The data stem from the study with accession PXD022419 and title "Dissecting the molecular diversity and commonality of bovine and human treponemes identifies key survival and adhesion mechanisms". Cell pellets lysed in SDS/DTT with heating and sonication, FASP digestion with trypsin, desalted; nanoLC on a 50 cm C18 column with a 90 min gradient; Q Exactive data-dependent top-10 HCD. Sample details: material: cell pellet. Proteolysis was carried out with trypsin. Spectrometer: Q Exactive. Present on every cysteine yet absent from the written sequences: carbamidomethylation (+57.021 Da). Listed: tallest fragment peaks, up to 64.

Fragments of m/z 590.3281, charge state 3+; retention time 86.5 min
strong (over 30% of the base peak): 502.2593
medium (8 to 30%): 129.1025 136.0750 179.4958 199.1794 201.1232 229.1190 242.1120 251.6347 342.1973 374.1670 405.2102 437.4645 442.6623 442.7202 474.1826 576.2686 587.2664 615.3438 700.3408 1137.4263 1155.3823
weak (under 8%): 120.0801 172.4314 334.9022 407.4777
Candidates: {"NTEEILLDLLLPGSNK": "fairly high"}
Modified residues: none; Chemical formula: C78H133N19O27; Monoisotopic mass: 1767.9618 Da; Precursor error: +0.4 ppm; Backbone bonds with an ion: 6 of 15; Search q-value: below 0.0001; Measured neutral mass: 1767.962 Da; Residues the ladder does not order: N1-E4, L7-L10, G13-K16
Matched peaks: 405.21 (y4+), 502.26 (y5+), 251.63 (y5++), 615.34 (y6+), 474.18 (b4+), 587.27 (b5+), 700.34 (b6+), 129.10 (y1-H2O+), 201.12 (int LD-CO), 229.12 (int LD), 242.11 (int PGS)